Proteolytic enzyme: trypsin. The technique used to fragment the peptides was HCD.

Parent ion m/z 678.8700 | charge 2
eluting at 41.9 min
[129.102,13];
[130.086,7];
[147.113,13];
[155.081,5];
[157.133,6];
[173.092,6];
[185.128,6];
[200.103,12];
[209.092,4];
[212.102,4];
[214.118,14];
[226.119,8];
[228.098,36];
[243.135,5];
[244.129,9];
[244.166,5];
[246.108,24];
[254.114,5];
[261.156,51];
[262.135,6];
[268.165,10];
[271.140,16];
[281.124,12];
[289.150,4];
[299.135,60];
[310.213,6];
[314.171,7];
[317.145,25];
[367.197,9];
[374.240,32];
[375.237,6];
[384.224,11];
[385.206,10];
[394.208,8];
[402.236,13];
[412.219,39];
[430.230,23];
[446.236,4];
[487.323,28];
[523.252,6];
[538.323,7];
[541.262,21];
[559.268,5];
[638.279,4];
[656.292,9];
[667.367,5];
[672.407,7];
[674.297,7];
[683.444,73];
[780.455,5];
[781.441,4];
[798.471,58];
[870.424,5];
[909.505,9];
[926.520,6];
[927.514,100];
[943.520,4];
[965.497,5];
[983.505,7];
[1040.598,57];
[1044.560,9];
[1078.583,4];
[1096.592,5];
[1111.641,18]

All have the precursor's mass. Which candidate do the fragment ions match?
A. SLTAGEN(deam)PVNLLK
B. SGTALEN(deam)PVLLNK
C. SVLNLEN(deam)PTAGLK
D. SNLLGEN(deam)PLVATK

B
Tally of matched b and y ions: 9 for A, 17 for B, 2 for C and 1 for D.

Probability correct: 0.99
Fragment ions:
147.113	y1
261.156	y2
374.240	y3
487.323	y4
683.444	y6
798.471	y7
927.514	y8
1040.598	y9
1111.641	y10
246.108	b3
317.145	b4
430.230	b5
559.268	b6
674.297	b7
870.424	b9
983.505	b10
1096.592	b11
129.102	y1-H2O
130.086	y1-NH3
244.129	y2-NH3
781.441	y7-NH3
909.505	y8-H2O
228.098	b3-H2O
299.135	b4-H2O
412.219	b5-H2O
541.262	b6-H2O
656.292	b7-H2O
965.497	b10-H2O
1078.583	b11-H2O
289.150	a4
402.236	a5
155.081	int(TA-H2O)
157.133	int(AL-CO)
173.092	int(TA)
185.128	int(AL)
243.135	int(LE)
310.213	int(PVL)
314.171	int(ALE)